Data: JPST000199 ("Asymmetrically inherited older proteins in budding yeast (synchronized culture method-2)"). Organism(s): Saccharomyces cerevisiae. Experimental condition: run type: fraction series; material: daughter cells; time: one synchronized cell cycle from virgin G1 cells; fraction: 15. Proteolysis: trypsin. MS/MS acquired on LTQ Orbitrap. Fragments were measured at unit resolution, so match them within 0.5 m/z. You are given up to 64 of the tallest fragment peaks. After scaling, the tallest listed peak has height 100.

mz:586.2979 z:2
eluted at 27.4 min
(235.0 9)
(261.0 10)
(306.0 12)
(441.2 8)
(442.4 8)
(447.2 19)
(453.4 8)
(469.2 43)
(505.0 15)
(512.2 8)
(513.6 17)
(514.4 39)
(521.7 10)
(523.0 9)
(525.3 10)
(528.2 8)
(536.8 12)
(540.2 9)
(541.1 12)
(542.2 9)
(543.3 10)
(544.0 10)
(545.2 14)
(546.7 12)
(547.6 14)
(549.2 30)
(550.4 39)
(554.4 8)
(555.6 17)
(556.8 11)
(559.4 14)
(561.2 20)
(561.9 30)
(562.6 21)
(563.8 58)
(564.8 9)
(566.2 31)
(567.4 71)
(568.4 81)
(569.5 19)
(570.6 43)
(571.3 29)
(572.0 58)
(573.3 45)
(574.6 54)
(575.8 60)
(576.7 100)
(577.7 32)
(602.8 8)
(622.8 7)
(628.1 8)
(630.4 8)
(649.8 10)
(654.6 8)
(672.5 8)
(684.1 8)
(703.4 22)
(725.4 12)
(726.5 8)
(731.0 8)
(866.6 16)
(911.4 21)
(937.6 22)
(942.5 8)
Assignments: 235.0 [b2], 306.0 [b3], 441.2 [a4], 453.4 [y4], 469.2 [b4], 505.0 [y9^2], 703.4 [y6], 866.6 [y7], 937.6 [y8]
Best candidate: YAAYLHGENK[+6.0201]
Certainty: probable, 95%
Mods: a heavy SILAC label on K10; Calculated monoisotopic mass: 1170.5765 Da; Error: +4.0 ppm; Bond coverage: 5 of 9; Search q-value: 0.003; From protein: Nuclear polyadenylated RNA-binding protein 3 (NAB3, P38996); Location: 310-319; Species: Saccharomyces cerevisiae; Neutral mass: 1170.581 Da